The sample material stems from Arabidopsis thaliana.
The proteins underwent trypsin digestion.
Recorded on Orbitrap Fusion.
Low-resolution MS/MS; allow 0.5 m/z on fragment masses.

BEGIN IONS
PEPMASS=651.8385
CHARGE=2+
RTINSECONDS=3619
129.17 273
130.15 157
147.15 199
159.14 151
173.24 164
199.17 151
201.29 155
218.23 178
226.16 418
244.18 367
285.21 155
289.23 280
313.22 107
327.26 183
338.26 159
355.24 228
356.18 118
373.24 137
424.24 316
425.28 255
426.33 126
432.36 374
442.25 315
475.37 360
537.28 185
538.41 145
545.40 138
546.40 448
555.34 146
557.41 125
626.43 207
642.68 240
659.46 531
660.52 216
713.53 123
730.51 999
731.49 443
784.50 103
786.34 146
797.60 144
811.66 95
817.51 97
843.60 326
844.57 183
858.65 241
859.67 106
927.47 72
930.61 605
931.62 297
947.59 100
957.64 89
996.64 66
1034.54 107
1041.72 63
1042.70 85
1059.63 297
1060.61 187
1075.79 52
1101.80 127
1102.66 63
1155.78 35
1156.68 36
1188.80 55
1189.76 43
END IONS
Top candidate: ENESLALAWAAK
Confidence in the match: 0.99
Lower-ranked matches: none in contention
Error: +0.7 ppm | Explained intensity: 63% | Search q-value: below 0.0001 | Order taken from the database: E1-N2
Peak labels: 129.17: y1-18, 147.15: y1, 159.14: W immonium, 201.29: y2-17, 218.23: y2, 226.16: b2-18, 244.18: b2, 289.23: y3, 355.24: b3-18, 373.24: b3, 442.25: b4-18, 475.37: y4, 545.40: a5, 546.40: y5, 555.34: b5-18, 626.43: b6-18, 659.46: y6, 660.52: y6 M+1, 730.51: y7, 731.49: y7 M+1, 843.60: y8, 844.57: y8 M+1, 930.61: y9, 931.62: y9 M+1, 996.64: b9-18, 1041.72: y10-18, 1059.63: y10, 1060.61: y10 M+1, 1155.78: y11-18